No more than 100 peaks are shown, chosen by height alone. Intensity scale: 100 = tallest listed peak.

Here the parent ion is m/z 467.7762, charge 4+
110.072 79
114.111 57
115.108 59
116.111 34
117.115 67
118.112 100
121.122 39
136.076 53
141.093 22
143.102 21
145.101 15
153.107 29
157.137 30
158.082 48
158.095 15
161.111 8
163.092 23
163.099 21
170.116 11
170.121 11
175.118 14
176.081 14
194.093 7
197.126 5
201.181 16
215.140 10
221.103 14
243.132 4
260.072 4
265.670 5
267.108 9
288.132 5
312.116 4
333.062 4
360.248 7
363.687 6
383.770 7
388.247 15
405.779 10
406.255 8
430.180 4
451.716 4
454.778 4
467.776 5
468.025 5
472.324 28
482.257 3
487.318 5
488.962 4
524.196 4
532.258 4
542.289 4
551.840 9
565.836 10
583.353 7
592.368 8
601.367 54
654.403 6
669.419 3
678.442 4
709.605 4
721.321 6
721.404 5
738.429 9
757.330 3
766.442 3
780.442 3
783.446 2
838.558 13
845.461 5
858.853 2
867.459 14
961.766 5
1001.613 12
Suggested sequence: (itraq8)-TK(itraq8)YEHELALR (confidence 99%)
Modifications: an iTRAQ 8-plex tag on the N-terminus and an iTRAQ 8-plex tag on K2; Formula: C70[13C]14H138N22[15N]2O23; Monoisotopic mass: 1867.0777 Da; Mass error: -1.1 ppm; Share of listed intensity explained: 59%; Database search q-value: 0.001; Protein's organism: Homo sapiens
What each peak is: 110.072 (imm H) | 114.111 (reporter) | 115.108 (reporter) | 116.111 (reporter) | 117.115 (reporter) | 118.112 (reporter) | 121.122 (reporter) | 136.076 (imm Y) | 158.095 (y1-NH3) | 175.118 (y1) | 406.255 (b1) | 467.776 (precursor++++) | 468.025 (precursor++++ iso1) | 472.324 (y4) | 565.836 (b4++) | 583.353 (y5-H2O) | 601.367 (y5) | 721.404 (y6-NH3) | 738.429 (y6) | 838.558 (b2) | 867.459 (y7) | 1001.613 (b3)

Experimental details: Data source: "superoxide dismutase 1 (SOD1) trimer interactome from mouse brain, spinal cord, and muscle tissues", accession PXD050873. Derived from Mus musculus. The study seeks proteins that bind SOD1 oligomers (trimers) in mouse tissues. Purified SOD1 proteins were coupled to magnetic beads and used as bait in pull-downs from wild-type mouse brain, spinal cord and skeletal muscle lysates, and bound proteins were identified by mass spectrometry; the runs here cover spinal cord and skeletal muscle pull-downs with two SOD1 mutant baits. Recorded for this sample: genotype: wild type; material: skeletal muscle; extract: bead-bound proteins from SOD1 pull-down. The digesting enzyme was trypsin. Spectra from 5800 TOF/TOF.